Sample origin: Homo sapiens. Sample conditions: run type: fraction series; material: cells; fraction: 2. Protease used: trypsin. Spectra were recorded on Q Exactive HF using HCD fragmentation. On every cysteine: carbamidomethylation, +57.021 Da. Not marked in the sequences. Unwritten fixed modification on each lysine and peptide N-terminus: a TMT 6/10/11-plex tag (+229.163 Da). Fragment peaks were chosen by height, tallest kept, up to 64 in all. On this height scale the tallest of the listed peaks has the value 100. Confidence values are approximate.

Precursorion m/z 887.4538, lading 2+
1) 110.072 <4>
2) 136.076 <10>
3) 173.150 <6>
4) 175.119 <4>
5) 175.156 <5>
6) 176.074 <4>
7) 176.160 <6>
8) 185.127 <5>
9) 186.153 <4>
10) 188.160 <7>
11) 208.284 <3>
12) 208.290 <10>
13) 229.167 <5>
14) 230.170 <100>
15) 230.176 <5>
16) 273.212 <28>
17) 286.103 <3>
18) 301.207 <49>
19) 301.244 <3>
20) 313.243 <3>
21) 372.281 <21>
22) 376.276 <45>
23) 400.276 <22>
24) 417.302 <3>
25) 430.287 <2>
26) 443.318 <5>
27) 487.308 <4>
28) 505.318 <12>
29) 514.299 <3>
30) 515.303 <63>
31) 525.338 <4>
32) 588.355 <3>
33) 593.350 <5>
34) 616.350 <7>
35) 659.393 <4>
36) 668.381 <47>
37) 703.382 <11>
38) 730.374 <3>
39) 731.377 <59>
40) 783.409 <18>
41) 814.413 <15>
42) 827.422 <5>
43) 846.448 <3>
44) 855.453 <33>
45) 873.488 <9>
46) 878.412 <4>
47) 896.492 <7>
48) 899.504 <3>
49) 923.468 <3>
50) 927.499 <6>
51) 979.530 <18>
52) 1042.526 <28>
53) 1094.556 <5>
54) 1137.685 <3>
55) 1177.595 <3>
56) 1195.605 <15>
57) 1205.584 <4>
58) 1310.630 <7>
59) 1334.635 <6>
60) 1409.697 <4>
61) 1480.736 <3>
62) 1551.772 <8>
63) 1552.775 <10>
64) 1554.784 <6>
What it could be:
1. AVDTDM[Oxidation]IDYEK - 99%
Modified residues: oxidation on M6; Elemental formula: C71[13C]8H126N14[15N]2O27S; Theoretical neutral mass: 1772.8908 Da; Explained intensity: 80%; Cleavages seen: 10 of 10; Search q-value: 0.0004; Protein match: Nucleoside diphosphate phosphatase ENTPD5 (ENTPD5, O75356); Species: Homo sapiens; Observed mass: 1772.893 Da
Explained peaks:
1) 110.072 <4> = ?
2) 136.076 <10> = imm. Y
3) 173.150 <6> = ?
4) 175.119 <4> = ?
5) 175.156 <5> = ?
6) 176.074 <4> = ?
7) 176.160 <6> = ?
8) 185.127 <5> = ?
9) 186.153 <4> = ?
10) 188.160 <7> = ?
11) 208.284 <3> = ?
12) 208.290 <10> = ?
13) 229.167 <5> = ?
14) 230.170 <100> = tag ion
15) 230.176 <5> = ?
16) 273.212 <28> = a1+
17) 286.103 <3> = ?
18) 301.207 <49> = b1+
19) 301.244 <3> = ?
20) 313.243 <3> = ?
21) 372.281 <21> = a2+
22) 376.276 <45> = y1+
23) 400.276 <22> = b2+
24) 417.302 <3> = ?
25) 430.287 <2> = ?
26) 443.318 <5> = ?
27) 487.308 <4> = a3+
28) 505.318 <12> = y2+
29) 514.299 <3> = ?
30) 515.303 <63> = b3+
31) 525.338 <4> = ?
32) 588.355 <3> = a4+
33) 593.350 <5> = ?
34) 616.350 <7> = b4+
35) 659.393 <4> = ?
36) 668.381 <47> = y3+
37) 703.382 <11> = a5+
38) 730.374 <3> = ?
39) 731.377 <59> = b5+
40) 783.409 <18> = y4+
41) 814.413 <15> = b6-CH4SO+
42) 827.422 <5> = ?
43) 846.448 <3> = ?
44) 855.453 <33> = precursor-CH4SO++
45) 873.488 <9> = ?
46) 878.412 <4> = b6+
47) 896.492 <7> = y5+
48) 899.504 <3> = ?
49) 923.468 <3> = ?
50) 927.499 <6> = b7-CH4SO+
51) 979.530 <18> = y6-CH4SO+
52) 1042.526 <28> = b8-CH4SO+
53) 1094.556 <5> = y7-CH4SO+
54) 1137.685 <3> = ?
55) 1177.595 <3> = ?
56) 1195.605 <15> = y8-CH4SO+
57) 1205.584 <4> = b9-CH4SO+
58) 1310.630 <7> = y9-CH4SO+
59) 1334.635 <6> = b10-CH4SO+
60) 1409.697 <4> = y10-CH4SO+
61) 1480.736 <3> = ?
62) 1551.772 <8> = ?
63) 1552.775 <10> = ?
64) 1554.784 <6> = ?